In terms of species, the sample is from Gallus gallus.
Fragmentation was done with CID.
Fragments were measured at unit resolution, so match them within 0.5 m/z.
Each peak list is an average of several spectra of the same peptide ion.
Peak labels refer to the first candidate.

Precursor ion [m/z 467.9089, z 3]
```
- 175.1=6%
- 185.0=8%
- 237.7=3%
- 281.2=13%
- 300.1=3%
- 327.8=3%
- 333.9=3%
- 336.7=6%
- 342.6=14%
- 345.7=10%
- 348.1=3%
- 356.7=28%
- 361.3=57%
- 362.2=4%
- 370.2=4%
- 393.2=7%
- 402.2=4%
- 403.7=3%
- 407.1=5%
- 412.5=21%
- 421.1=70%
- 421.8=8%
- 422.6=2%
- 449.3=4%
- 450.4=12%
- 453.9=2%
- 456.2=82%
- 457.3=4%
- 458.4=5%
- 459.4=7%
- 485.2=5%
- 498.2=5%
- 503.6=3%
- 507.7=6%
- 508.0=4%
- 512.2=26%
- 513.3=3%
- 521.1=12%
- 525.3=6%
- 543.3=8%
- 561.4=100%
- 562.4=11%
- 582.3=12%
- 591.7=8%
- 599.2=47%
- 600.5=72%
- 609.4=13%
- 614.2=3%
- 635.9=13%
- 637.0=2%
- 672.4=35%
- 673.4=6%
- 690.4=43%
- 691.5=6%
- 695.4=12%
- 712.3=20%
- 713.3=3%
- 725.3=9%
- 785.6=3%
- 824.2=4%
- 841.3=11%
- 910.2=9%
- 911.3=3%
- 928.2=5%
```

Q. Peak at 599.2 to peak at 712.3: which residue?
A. Gap 113.1: leucine or isoleucine (L/I), residue mass 113.1.

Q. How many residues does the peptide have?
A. Peptide length = 12 residues.

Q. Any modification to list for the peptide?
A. Modifications to report: none.

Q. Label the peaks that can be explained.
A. 175.1 = y1; 185.0 = b2; 281.2 = b3-18 or y4^2+; 300.1 = b6^2+; 345.7 = y5^2+; 356.7 = b7^2+; 361.3 = y2; 362.2 = y2 M+1; 370.2 = b4; 402.2 = y6^2+; 421.1 = b8^2+; 450.4 = y7-18^2+; 456.2 = y3-18 or b9-18^2+; 459.4 = y7^2+; 485.2 = b5; 512.2 = b10-18^2+; 521.1 = b10^2+; 561.4 = y4; 562.4 = y4 M+1; 599.2 = b6; 600.5 = y10-18^2+; 609.4 = y10^2+; 635.9 = y11-18^2+; 690.4 = y5; 691.5 = y5 M+1; 712.3 = b7; 713.3 = b7 M+1; 841.3 = b8

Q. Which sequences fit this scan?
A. IANADNLESIWR
Certainty: 99%